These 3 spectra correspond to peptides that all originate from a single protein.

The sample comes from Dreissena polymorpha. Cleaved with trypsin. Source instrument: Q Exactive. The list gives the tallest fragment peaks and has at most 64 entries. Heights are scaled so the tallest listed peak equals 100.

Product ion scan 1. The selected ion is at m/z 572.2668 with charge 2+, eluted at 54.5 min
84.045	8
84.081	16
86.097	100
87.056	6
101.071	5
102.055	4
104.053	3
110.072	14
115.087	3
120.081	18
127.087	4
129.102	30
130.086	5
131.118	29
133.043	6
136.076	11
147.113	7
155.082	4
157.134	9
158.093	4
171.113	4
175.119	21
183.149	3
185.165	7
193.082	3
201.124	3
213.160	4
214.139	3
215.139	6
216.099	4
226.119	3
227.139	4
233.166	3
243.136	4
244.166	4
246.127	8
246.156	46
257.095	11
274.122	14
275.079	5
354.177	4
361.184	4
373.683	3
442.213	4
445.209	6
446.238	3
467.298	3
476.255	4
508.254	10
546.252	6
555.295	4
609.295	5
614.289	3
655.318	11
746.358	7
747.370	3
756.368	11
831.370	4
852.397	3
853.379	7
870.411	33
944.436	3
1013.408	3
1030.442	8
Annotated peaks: y1 175.119, y2 246.156, y3 361.184, y4 508.254, y5 655.318, y6 756.368, y7 870.411, y8 1030.442, b2 274.122, y1-NH3 158.093, y7-H2O 852.397, y7-NH3 853.379, y8-NH3 1013.408, a2 246.127, int NT 216.099, int C[+57.0215]N 275.079, immonium L/I 86.097, immonium N 87.056, immonium F 120.081, immonium C(cam) 133.043
Proposed peptide: LC[+57.0215]NTFFDAR [99%]

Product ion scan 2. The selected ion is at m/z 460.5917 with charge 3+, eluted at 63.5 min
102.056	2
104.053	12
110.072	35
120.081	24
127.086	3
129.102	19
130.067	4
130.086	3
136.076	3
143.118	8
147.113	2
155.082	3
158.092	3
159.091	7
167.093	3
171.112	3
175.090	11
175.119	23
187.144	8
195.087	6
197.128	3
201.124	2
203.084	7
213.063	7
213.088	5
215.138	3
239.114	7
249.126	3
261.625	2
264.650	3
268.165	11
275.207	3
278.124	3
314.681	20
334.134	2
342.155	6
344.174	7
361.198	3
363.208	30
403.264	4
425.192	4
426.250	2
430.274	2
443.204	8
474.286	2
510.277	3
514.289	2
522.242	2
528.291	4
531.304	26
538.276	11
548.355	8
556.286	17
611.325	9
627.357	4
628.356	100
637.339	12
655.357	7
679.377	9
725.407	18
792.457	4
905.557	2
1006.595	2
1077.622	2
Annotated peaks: y1 175.119, y2 361.198, y3 474.286, y4 531.304, y5 628.356, y5^2 314.681, y6 725.407, y6^2 363.208, b3 342.155, b4 443.204, b5 556.286, b6 655.357, y1-NH3 158.092, y2-NH3 344.174, y5-NH3 611.325, b4-H2O 425.192, b5-H2O 538.276, b6-H2O 637.339, a5 528.291, a6 627.357, int PG-CO 127.086, int GL-CO 143.118, int PG 155.082, int GH-CO 167.093, int GL 171.112, int TL-CO 187.144, int GH 195.087, int VP 197.128, int TL 215.138, int HT 239.114, int PGL 268.165, immonium H 110.072, immonium F 120.081, immonium W 159.091
Proposed peptide: FGHTLVPPGLWR [99%]

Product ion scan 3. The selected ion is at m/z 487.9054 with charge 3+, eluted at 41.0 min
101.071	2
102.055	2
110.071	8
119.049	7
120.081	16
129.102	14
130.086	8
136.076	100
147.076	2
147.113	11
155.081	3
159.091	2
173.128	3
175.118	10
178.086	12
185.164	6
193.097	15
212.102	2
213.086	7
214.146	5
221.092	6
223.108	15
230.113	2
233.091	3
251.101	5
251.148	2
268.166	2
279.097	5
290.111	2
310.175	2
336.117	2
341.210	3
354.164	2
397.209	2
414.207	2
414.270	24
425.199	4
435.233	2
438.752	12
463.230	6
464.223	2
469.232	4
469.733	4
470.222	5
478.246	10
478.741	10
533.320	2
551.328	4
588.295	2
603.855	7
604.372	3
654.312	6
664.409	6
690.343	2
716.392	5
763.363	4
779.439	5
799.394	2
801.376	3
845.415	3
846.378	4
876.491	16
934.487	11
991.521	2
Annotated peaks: y1 147.113, y4 414.270, y5 551.328, y6 664.409, y7 779.439, y8 876.491, y8^2 438.752, y9 991.521, b2 251.101, y1-H2O 129.102, y1-NH3 130.086, b2-H2O 233.091, b3-H2O 290.111, a2 223.108, int PG 155.081, int GY-CO 193.097, int DP 213.086, int GY 221.092, int IH 251.148, int PGI 268.166, int YD 279.097, int GYD 336.117, int PDIH 463.230, immonium H 110.071, immonium Y 136.076
Proposed peptide: YSGYDPDIHPGIK [99%]

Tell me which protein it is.
NAD(P)H oxidase (H2O2-forming) (DPMN_117365, A0A9D4KQH8).